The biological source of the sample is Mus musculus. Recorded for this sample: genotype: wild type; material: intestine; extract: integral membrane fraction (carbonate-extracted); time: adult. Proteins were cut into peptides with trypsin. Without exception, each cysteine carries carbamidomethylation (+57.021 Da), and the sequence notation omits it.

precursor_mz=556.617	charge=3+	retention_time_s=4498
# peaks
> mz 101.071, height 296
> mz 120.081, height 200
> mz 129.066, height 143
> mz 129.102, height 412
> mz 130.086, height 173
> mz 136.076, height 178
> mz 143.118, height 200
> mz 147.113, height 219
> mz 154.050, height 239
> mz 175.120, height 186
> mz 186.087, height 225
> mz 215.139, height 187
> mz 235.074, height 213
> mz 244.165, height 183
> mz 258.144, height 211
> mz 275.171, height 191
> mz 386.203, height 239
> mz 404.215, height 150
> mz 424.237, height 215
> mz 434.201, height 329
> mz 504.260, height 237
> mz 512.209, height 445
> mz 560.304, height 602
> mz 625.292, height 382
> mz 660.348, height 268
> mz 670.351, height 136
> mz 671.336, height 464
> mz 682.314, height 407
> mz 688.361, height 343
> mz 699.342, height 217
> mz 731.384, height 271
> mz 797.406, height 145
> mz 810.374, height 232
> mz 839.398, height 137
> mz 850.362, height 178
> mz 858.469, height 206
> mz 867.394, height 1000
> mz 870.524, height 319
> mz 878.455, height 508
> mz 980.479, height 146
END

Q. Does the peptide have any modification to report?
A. Affirmative: cyclisation to pyroglutamate on the N-terminus.

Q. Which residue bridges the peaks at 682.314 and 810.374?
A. With a residue mass of 128.059, glutamine (Q) matches the gap of 128.060.

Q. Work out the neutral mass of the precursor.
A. (m/z − 1.00728) × 3 = 1666.829 Da.

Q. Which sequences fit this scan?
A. [Gln->pyro-Glu]-QRDELGQGLQGVEQK, 0.99

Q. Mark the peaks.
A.
ion	m/z
Imm-Q	101.07
y1-H2O	129.10
y1-NH3	130.09
y1	147.11
internal GQ	186.09
y2-NH3	258.14
y2	275.17
y3-H2O	386.20
y3	404.22
b8 2+	434.20
b4	512.21
y5	560.30
b5	625.29
y6-H2O	670.35
y6-NH3	671.34
b6	682.31
y6	688.36
b7	810.37
a8	839.40
b8-NH3	850.36
y8	858.47
b8	867.39
b9	980.48
Likely interfering peptide: SM[Oxidation]FAGVPTMR, 2+, precursor 556.77. Ions: y1 175.12, b2 235.07, y4 504.26, y6 660.35, y7 731.38, y8 878.46